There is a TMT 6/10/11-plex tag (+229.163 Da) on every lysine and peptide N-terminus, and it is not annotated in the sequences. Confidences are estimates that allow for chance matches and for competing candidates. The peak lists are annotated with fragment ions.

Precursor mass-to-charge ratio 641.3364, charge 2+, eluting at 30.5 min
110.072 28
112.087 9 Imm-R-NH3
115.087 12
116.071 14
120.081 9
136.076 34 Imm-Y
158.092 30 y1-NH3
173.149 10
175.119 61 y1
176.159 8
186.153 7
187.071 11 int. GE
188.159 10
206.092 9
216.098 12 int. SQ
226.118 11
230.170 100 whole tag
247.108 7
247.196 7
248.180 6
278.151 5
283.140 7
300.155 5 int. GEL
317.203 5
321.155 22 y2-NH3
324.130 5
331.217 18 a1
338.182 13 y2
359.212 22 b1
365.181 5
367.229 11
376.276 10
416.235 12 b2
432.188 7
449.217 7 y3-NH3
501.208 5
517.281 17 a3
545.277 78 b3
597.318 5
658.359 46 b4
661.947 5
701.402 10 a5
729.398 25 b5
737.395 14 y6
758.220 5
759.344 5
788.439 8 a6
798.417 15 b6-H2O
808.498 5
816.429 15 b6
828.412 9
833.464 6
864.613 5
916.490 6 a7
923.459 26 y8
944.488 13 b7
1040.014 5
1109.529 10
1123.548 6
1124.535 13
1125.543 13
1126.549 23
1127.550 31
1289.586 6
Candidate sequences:
1. EGELASQYR	secure
Chemical formula: C52[13C]4H89N14[15N]O19; Mass error: +1.5 ppm; Share of listed intensity explained: 64%; Bonds covered: 8 of 8; Source protein: Formate dehydrogenase, mitochondrial (KIW84_011478, A0A9D5BF11); Residues: 368-376; Species: Pisum sativum; Observed mass: 1280.658 Da; Residues the ladder does not order: none

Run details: Species: Lathyrus oleraceus subsp. oleraceus. The sample: material: seed protein isolate. Digestion enzyme: trypsin. Mass spectrometer Q Exactive, fragmentation HCD.